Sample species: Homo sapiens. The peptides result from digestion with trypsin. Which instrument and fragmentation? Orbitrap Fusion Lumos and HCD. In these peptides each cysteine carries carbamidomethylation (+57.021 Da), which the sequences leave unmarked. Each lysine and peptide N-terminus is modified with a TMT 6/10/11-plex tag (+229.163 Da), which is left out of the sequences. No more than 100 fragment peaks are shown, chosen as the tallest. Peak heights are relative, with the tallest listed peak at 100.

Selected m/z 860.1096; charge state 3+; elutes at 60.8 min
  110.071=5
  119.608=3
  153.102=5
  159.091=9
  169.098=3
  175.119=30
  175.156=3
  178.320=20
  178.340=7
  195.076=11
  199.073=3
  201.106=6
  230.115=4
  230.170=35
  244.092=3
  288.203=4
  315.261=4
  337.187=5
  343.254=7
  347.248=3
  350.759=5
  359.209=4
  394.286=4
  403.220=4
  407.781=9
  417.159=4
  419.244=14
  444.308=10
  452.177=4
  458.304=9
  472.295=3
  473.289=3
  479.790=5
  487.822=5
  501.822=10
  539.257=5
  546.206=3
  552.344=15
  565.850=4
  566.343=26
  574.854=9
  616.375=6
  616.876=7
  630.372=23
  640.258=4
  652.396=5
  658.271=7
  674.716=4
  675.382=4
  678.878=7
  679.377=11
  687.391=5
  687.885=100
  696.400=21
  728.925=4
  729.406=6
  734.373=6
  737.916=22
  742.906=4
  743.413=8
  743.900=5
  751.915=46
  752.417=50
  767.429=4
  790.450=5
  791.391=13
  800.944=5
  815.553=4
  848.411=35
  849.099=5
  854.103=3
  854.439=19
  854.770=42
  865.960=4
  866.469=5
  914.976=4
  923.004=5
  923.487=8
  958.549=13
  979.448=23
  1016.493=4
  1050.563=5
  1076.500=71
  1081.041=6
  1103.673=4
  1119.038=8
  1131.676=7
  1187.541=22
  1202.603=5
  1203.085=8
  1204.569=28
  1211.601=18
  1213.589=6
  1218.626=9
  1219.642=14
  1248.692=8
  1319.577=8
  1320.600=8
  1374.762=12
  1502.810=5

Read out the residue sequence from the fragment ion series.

At charge 3+, a precursor m/z of 860.1096 gives a neutral mass of 2577.307 Da.

Stepping through the y ions from the C-terminus, beginning from water plus a proton (19.018):
y1 175.119: +156.101 = R
y2 288.203: +113.084 = L/I
y3 419.244: +131.041 = M
y5 734.373: +315.129 = a gap that could be E + W
y6 791.391: +57.018 = G
y7 848.411: +57.020 = G
y8 979.448: +131.037 = M
y9 1076.500: +97.052 = P
y10 1204.569: +128.069 = Q
y11 1319.577: +115.008 = D
The whole peptide (MH+) lies 1258.74 above the last y ion, matching a stretch that the mass alone does not identify

b ladder from the N-terminus, baseline proton = 1.007:
b1 343.254: +342.247 = L/I with the terminal +229.16
b(n) 1131.676: +788.422 = a stretch that the mass alone does not identify
b(n) 1374.762: +243.086 = a gap that could be D + Q, or E + N, or G + W
b(n) 1502.810: +128.048 = Q

Across the two ladders, b 1131.676 to the complement of y 1319.577: 128.07 = Q

That gives L{788.422}QDQPMGG{315.129}MLR; these steps do not settle the rest. Leu and Ile weigh the same, so both are written L.

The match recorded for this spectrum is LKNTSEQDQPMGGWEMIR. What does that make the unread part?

788.422 = K[TMT6plex]NTSE (calculated 788.423)
315.129 = WE (calculated 315.122)
The whole peptide comes to 2577.309 Da, against 2577.307 measured.

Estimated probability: 99%
Labelled peaks: {"y1 +R": 175.12, "y2 +I": 288.20, "y3 +M": 419.24, "y5 +WE": 734.37, "y6 +G": 791.39, "y7 +G": 848.41, "y8 +M": 979.45, "y9 +P": 1076.50, "y10 +Q": 1204.57, "y11 +D": 1319.58, "b1 +L": 343.25, "b2^2 +K": 350.76, "b3^2 +N": 407.78, "b4^2 +T": 458.30, "b5^2 +S": 501.82, "b6 +E": 1131.68, "b6^2": 566.34, "b7^2 +Q": 630.37, "b8 +D": 1374.76, "b8^2": 687.89, "b9 +Q": 1502.81, "b9^2": 751.92, "b11^2 +PM": 865.96, "b17^2": 1202.60, "y10-NH3": 1187.54, "b8-H2O^2": 678.88, "b8-NH3^2": 679.38, "b9-H2O^2": 742.91, "a1": 315.26, "prec-H2O^3": 854.10, "prec-NH3^3": 854.44, "QD internal": 244.09, "imm W": 159.09, "cleaved tag": 230.17, "b9-H2O^2 iso1": 743.41, "b9^2 iso1": 752.42, "prec-NH3^3 iso1": 854.77, "b11^2 iso1": 866.47}